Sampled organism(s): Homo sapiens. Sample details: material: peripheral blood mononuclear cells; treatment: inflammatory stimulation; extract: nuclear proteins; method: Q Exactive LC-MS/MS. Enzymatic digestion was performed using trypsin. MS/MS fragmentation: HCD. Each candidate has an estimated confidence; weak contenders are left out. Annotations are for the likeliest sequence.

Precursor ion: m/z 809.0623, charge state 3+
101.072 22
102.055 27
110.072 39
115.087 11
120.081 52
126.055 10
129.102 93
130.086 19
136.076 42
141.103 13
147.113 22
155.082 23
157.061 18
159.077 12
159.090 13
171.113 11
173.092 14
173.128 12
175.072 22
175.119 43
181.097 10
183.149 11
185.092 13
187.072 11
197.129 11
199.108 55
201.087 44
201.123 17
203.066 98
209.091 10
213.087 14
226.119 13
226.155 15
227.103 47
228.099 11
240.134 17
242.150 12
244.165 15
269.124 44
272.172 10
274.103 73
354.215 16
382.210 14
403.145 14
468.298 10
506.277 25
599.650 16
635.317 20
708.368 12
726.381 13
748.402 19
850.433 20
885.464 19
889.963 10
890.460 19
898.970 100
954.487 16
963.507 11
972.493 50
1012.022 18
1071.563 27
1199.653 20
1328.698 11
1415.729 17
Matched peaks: 175.119 (y1 +R), 506.277 (y4 +SML), 635.317 (y5 +E), 748.402 (y6 +L), 885.464 (y7 +H), 972.493 (y8 +S), 1071.563 (y9 +V), 1199.653 (y10 +K), 1328.698 (y11 +E), 1415.729 (y12 +S), 708.368 (y12^2+), 850.433 (y15^2+ +GNL), 898.970 (y16^2+ +P), 1012.022 (y18^2+ +PE), 203.066 (b2 +SD), 274.103 (b3 +A), 403.145 (b4 +E), 954.487 (y8-H2O), 889.963 (y16-H2O^2+), 890.460 (y16-NH3^2+), 175.072 (a2), 155.082 (internal-PG), 159.077 (internal-DA-CO), 173.092 (internal-AE-CO), 173.128 (internal-LS-CO), 187.072 (internal-DA), 199.108 (internal-EP-CO), 201.087 (internal-AE), 201.123 (internal-LS), 209.091 (internal-EP-H2O), 227.103 (internal-EP), 269.124 (internal-PGN), 382.210 (internal-PGNL), 102.055 (imm E), 110.072 (imm H)
Call: SDAEPEPGNLSEKVSHLESMLR (prob. 99%)
PTMs: none | Elemental formula: C101H165N29O38S | Bond coverage: 15 of 21 | Source protein: Signal-induced proliferation-associated protein 1 (SIPA1, Q96FS4) | Protein positions: 965-986 | Taxon: Homo sapiens | Residues whose order the peaks leave open: S1-D2, P5-E6, G8-L10, S19-L21